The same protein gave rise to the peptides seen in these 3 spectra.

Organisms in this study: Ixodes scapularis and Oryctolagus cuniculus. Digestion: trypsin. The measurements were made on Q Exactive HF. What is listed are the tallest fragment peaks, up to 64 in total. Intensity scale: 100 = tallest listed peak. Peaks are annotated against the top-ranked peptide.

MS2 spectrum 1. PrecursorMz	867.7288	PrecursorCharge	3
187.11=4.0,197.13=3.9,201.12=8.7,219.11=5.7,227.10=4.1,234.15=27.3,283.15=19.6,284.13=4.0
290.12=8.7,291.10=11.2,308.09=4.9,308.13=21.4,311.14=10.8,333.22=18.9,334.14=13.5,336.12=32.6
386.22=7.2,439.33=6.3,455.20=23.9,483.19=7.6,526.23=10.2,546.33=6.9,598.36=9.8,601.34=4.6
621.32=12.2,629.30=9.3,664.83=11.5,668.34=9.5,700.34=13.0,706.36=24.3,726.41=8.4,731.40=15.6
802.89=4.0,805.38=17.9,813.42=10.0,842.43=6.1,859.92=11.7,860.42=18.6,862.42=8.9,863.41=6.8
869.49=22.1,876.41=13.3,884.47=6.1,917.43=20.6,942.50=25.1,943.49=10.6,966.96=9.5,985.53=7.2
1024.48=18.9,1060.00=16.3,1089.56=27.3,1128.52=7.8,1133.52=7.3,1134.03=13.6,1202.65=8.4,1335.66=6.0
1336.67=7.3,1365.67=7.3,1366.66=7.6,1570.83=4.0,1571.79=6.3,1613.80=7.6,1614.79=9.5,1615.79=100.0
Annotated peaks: 234.15 [y2 +SK], 333.22 [y3 +V], 546.33 [y5 +NV], 706.36 [y6 +C(cam)], 942.50 [y8 +HV], 1089.56 [y9 +F], 1202.65 [y10 +I], 802.89 [y13²⁺ +NC(cam)Q], 859.92 [y14²⁺ +N], 917.43 [y15²⁺ +D], 966.96 [y16²⁺ +V], 1024.48 [y17²⁺ +D], 1060.00 [y18²⁺ +A], 1133.52 [y19²⁺ +F], 336.12 [b3 +N(deam)GY], 483.19 [b4 +F], 308.13 [a3], 455.20 [a4], 334.14 [int. FAD], 860.42 [y14²⁺ 13C], 1134.03 [y19²⁺ 13C]
ID: N(deam)GYFADVDNNC(cam)QIFHVC(cam)NVVSK (prob. 0.98)

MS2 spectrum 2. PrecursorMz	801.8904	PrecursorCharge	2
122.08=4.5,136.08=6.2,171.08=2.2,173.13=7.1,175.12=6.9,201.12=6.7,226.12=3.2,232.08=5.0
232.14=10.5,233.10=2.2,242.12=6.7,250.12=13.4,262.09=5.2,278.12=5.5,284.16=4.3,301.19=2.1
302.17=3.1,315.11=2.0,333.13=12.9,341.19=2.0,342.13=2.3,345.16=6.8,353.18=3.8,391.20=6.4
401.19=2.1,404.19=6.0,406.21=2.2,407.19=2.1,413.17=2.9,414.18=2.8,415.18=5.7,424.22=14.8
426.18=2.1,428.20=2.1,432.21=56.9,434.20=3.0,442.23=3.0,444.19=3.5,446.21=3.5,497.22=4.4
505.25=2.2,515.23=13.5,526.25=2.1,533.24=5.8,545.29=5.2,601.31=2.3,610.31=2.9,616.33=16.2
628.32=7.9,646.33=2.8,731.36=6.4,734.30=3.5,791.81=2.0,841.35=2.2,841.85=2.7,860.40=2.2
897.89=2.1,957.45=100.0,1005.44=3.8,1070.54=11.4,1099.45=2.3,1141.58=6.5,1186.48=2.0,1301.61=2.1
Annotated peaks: 175.12 [y1 +R], 432.21 [y3 +PC(cam)], 545.29 [y4 +I], 616.33 [y5 +A], 731.36 [y6 +D], 860.40 [y7 +E], 957.45 [y8 +P], 1070.54 [y9 +L], 1141.58 [y10 +A], 1301.61 [y11 +C(cam)], 201.12 [b2 +SL], 302.17 [b3 +T], 533.24 [b5 +C(cam)A], 646.33 [b6 +L], 415.18 [y3-NH3], 284.16 [b3-H2O], 444.19 [b4-H2O], 515.23 [b5-H2O], 628.32 [b6-H2O], 173.13 [a2], 505.25 [a5], 232.08 [int. C(cam)A], 262.09 [int. TC(cam)], 315.11 [int. TC(cam)A-H2O], 333.13 [int. TC(cam)A], 342.13 [int. PED], 345.16 [int. C(cam)AL], 413.17 [int. PEDA], 446.21 [int. LTC(cam)A], 526.25 [int. PEDAI]
ID: SLTC(cam)ALPEDAIPC(cam)R (prob. 0.99)

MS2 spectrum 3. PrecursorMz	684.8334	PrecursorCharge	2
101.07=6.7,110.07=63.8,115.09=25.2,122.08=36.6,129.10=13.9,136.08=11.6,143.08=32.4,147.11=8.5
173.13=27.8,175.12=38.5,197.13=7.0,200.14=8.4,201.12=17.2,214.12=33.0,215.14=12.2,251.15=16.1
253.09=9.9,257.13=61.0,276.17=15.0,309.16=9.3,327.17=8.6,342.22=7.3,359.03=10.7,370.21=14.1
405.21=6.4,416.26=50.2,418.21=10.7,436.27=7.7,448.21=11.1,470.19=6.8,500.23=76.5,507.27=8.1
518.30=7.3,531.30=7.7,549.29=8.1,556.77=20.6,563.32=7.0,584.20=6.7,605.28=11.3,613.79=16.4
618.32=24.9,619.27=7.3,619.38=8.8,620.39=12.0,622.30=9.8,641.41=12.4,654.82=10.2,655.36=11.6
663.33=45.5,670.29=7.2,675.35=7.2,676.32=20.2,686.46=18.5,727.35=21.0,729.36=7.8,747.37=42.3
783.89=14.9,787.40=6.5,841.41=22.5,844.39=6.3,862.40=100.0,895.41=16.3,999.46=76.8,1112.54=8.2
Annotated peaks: 175.12 [y1 +R], 416.26 [y3 +LQ], 531.30 [y4 +D], 618.32 [y5 +S], 747.37 [y6 +E], 862.40 [y7 +D], 999.46 [y8 +H], 500.23 [y8²⁺], 1112.54 [y9 +L], 556.77 [y9²⁺], 613.79 [y10²⁺ +N], 143.08 [b1 +(carb)-V], 257.13 [b2 +N], 370.21 [b3 +L], 507.27 [b4 +H], 622.30 [b5 +D], 729.36 [y6-H2O], 844.39 [y7-H2O], 605.28 [y10-NH3²⁺], 115.09 [a1], 342.22 [a3], 676.32 [prec-NH3²⁺], 251.15 [int. LH], 253.09 [int. HD], 101.07 [immonium Q], 110.07 [immonium H]
ID: (carb)-VNLHDESDLQR (prob. 0.90)

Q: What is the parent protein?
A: Cuticular protein, putative (IscW_ISCW006422, B7PLC7, Ixodes scapularis).

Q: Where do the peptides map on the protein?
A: NGYFADVDNNCQIFHVCNVVSK (83-104), SLTCALPEDAIPCR (128-141), VNLHDESDLQR (158-168).

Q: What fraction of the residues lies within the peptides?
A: They cover 47 of 183 residues (26%).